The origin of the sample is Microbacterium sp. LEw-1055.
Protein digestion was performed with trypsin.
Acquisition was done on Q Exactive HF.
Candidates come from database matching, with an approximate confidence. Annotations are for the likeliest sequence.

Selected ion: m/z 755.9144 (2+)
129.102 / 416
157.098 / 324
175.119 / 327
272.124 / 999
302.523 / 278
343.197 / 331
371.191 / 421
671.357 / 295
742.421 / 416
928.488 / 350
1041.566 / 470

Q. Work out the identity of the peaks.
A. 175.119 is y1, 742.421 is y7, 928.488 is y9, 1041.566 is y10, 157.098 is b2, 272.124 is b3, 371.191 is b4, 129.102 is a2, 343.197 is a4

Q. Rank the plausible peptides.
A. GVDVVLADASPAQLR
Reliability: 99%

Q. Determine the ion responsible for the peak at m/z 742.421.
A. The peak at m/z 742.421 belongs to y7, i.e. the last 7 residues (ASPAQLR), charge 1+.

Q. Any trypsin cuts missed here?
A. Count: 0.